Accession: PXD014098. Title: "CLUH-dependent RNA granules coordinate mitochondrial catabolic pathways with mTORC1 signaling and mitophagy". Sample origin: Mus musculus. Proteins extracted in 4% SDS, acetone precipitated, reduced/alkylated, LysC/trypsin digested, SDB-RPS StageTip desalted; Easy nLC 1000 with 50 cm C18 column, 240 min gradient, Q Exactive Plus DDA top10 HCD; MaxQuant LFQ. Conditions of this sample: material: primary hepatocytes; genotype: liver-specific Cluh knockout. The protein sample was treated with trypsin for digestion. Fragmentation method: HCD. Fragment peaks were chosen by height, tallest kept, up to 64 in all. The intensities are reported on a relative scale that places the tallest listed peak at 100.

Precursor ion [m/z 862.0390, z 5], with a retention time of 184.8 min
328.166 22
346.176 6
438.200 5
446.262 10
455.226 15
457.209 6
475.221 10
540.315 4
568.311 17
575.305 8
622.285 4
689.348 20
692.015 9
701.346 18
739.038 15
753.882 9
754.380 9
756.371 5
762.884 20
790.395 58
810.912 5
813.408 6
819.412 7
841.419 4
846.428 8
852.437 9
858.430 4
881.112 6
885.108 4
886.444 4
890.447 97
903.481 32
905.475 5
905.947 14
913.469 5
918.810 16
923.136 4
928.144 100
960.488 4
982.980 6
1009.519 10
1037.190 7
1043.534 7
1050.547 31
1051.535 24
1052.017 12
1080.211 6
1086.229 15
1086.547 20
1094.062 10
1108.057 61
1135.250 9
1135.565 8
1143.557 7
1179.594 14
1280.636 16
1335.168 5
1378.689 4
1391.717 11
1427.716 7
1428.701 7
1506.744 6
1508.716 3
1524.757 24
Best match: AAGRFQGTQPEPRDGIEPGHIPGSVNIPFTEFLTNEGLEK - 99%
Monoisotopic mass: 4305.1454 Da
Precursor mass error: +3.1 ppm
Matched intensity: 82%
Bonds covered: 20 of 39
Protein: 3-mercaptopyruvate sulfurtransferase (Mpst, Q99J99)
Location: 185-224
Organism: Mus musculus
Observed mass: 4305.159 Da
Order not shown by the fragments: A1-E11, P12-D14, P18-G19, P22-V25, G37-K40
Fragment matches:
328.166 22 internal-PFT-H2O
346.176 6 internal-PFT
438.200 5 n/a
446.262 10 y4
455.226 15 internal-PGSVN
457.209 6 n/a
475.221 10 internal-PFTE
540.315 4 n/a
568.311 17 internal-PGSVNI
575.305 8 y5
622.285 4 internal-PFTEF
689.348 20 y6
692.015 9 n/a
701.346 18 b20^3+
739.038 15 b21^3+
753.882 9 y13-H2O^2+
754.380 9 y13-NH3^2+
756.371 5 b14^2+
762.884 20 y13^2+
790.395 58 y7
810.912 5 y14-NH3^2+
813.408 6 n/a
819.412 7 y14^2+
841.419 4 b16^2+
846.428 8 n/a
852.437 9 b25^3+
858.430 4 parent-H2O^5+
881.112 6 n/a
885.108 4 n/a
886.444 4 y8-NH3
890.447 97 b26^3+
903.481 32 y8
905.475 5 n/a
905.947 14 b17^2+
913.469 5 y25^3+
918.810 16 n/a
923.136 4 n/a
928.144 100 b27^3+
960.488 4 b28^3+
982.980 6 b19^2+
1009.519 10 b29^3+
1037.190 7 n/a
1043.534 7 n/a
1050.547 31 y9
1051.535 24 n/a
1052.017 12 n/a
1080.211 6 n/a
1086.229 15 b31^3+
1086.547 20 n/a
1094.062 10 y20-H2O^2+
1108.057 61 b21^2+
1135.250 9 b32^3+
1135.565 8 n/a
1143.557 7 b11
1179.594 14 y10
1280.636 16 y11
1335.168 5 b26^2+
1378.689 4 b13-H2O
1391.717 11 b27^2+
1427.716 7 y12
1428.701 7 n/a
1506.744 6 y13-H2O
1508.716 3 n/a
1524.757 24 y13